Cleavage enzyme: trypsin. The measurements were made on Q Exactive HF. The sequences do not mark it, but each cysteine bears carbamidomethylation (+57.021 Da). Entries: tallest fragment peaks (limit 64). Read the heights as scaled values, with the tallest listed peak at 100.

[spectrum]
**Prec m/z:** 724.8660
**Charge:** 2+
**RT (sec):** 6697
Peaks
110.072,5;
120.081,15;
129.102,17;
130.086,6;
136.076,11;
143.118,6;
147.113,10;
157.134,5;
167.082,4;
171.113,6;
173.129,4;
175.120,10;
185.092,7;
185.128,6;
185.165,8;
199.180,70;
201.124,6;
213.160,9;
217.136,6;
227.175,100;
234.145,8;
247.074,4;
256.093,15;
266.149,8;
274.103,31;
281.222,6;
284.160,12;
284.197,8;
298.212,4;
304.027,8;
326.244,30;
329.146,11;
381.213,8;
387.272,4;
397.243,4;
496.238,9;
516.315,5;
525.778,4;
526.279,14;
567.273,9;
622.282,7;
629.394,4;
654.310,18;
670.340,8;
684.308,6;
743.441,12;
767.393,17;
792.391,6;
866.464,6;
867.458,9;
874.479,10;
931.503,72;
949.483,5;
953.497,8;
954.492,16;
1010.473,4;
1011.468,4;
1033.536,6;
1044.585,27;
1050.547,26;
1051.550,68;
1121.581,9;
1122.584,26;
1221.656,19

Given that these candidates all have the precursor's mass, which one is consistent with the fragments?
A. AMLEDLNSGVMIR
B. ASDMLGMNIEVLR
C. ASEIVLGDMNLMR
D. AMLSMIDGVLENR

Chosen: B (ASDMLGMNIEVLR). Counting the matched b and y ions gives 1 for A, 9 for B, 1 for C and 1 for D.

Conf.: 99%
Peak identities:
y1 175.120
b3-H2O 256.093
b3 274.103
y3 387.272
y4 516.315
y5 629.394
y6 743.441
y7 874.479
y8 931.503
y9 1044.585
Likely also present: ILVAPSVLSADFSK (2+), giving y1 147.113, b2 227.175, y2 234.145, b3 326.244, y3 381.213, y4 496.238, y5 567.273, y6 654.310, y7 767.393, y8 866.464, y9 953.497, y10 1050.547, y11 1121.581